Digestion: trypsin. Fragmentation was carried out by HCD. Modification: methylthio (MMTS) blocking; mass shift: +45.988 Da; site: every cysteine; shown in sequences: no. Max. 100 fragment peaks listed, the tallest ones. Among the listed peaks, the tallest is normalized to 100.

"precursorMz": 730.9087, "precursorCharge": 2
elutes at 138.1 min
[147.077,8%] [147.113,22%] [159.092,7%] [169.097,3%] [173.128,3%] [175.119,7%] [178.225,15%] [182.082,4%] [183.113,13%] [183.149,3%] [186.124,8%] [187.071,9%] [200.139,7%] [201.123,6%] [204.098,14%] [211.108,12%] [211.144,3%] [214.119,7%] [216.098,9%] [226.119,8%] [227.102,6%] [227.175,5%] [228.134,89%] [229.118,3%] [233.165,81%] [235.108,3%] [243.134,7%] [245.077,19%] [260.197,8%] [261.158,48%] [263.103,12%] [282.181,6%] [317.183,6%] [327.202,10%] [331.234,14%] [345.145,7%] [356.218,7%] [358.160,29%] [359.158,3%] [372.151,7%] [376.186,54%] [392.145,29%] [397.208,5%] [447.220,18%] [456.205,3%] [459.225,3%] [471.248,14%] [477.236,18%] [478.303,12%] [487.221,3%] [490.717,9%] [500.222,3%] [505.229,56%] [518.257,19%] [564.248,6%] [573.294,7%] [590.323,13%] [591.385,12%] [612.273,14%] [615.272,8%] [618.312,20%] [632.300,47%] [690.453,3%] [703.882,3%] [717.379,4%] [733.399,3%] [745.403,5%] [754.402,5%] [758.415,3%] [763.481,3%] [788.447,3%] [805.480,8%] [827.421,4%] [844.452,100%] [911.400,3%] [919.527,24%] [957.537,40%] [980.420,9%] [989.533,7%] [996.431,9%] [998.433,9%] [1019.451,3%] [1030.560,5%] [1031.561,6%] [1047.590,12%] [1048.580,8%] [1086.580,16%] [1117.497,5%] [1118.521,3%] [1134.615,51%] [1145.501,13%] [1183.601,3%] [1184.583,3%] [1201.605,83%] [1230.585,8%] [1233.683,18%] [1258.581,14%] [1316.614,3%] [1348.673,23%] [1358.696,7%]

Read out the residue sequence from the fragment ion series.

A neutral mass of 1459.803 Da follows from the precursor at m/z 730.9087 with charge 2+.

Beginning at water plus a proton (19.018), read the y ions from the C-terminus:
y1 147.113: +128.095 = K
y2 260.197: +113.084 = L/I
y3 331.234: +71.037 = A
y4 478.303: +147.069 = F
y5 591.385: +113.082 = L/I
y6 690.453: +99.068 = V
y7 805.480: +115.027 = D
y8 919.527: +114.047 = N
y9 1047.590: +128.063 = Q
y10 1134.615: +87.025 = S
y11 1233.683: +99.068 = V
What remains between the final y ion and the whole peptide (MH+)? 227.13 = a gap that fits A + R, or L/I + N, or Q + V (order open)

b-ion series, N-terminus onward, starting at 1.007 (a proton):
b2 228.134: +227.127 = a gap that fits A + R, or L/I + N, or Q + V (order open)
b3 327.202: +99.068 = V

These steps get as far as [227.127]VSQNDVLFALK, leaving the gaps open. Any L could be I.

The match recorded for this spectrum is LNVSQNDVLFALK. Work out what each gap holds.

227.127 Da is LN, whose residues add up to 227.127.
The peptide's calculated mass is 1459.803 Da.

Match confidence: secure, 99%
Marked peaks: y1 147.113, a2 200.139, b2-NH3 211.108, b2 228.134, y2 260.197, b3 327.202, y3 331.234, b4-NH3 397.208, y4 478.303, y5 591.385, y6 690.453, y7-NH3 788.447, y7 805.480, y8 919.527, y9-NH3 1030.560, y9-NH3 iso1 1031.561, y9 1047.590, y10 1134.615, b11-H2O 1183.601, y11 1233.683